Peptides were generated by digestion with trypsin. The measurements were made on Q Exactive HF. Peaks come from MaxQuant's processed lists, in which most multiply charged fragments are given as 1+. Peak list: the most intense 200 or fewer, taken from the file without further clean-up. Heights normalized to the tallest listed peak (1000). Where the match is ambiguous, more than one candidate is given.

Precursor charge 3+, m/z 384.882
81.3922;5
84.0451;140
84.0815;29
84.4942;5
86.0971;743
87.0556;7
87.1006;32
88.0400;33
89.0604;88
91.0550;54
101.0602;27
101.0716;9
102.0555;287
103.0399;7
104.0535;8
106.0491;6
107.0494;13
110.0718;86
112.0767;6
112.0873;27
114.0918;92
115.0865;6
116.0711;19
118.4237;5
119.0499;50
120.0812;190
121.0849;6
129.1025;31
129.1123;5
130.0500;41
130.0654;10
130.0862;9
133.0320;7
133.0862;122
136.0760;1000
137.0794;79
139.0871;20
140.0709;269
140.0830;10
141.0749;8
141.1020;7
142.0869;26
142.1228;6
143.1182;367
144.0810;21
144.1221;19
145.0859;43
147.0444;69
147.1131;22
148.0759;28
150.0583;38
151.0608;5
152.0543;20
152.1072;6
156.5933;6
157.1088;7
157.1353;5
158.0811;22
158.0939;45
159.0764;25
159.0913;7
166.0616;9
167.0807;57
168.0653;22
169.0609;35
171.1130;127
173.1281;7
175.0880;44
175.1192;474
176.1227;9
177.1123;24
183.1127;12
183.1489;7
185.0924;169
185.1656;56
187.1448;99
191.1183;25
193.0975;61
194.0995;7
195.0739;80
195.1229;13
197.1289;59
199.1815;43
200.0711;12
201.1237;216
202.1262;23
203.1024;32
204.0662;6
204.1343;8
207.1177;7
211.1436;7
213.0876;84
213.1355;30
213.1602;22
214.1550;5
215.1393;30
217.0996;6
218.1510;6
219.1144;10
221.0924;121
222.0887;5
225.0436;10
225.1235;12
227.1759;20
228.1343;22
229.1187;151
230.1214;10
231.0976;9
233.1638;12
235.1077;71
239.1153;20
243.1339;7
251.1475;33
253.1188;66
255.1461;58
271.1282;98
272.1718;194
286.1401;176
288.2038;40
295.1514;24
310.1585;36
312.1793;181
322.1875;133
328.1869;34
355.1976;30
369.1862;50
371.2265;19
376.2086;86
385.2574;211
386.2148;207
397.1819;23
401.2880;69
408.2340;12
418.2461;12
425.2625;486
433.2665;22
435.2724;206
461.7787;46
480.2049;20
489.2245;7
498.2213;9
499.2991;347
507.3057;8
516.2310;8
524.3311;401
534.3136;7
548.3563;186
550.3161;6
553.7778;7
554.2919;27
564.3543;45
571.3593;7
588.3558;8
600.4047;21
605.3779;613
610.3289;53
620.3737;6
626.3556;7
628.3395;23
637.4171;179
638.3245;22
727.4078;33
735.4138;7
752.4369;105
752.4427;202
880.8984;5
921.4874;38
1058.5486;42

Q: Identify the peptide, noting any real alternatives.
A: ETGLDLVLHR
Reliability: 90%
Other possibilities: none

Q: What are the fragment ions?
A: 86.0971 (imm. L/I) | 425.2625 (y_3) | 175.1192 (y_1) | 524.3311 (y_4) | 102.0555 (a_1) | 752.4427 (y_6) | 312.1793 (y_2) | 637.4171 (y_5) | 286.1401 (int GLD) | 84.0451 (imm. E-H2O) | 110.0718 (imm. H) | 213.0876 (b_2-H2O) | 461.7787 (y_8++) | 158.0939 (y_1-NH3) | 328.1869 (int DLV) | 88.0400 (imm. D) | 203.1024 (a_2) | 87.1006 (imm. L/I iso1) | 213.1355 (y_3++) | 112.0873 (imm. R-NH3) | 295.1514 (y_2-NH3) | 433.2665 (y_7++) | 408.2340 (y_3-NH3) | 498.2213 (b_5-H2O) | 176.1227 (y_1 iso1) | 231.0976 (b_2) | 507.3057 (y_4-NH3) | 516.2310 (b_5) | 735.4138 (y_6-NH3) | 157.1088 (y_1-H2O) | 156.5933 (y_2++) | 129.1123 (imm. R)

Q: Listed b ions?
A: b2 and b5.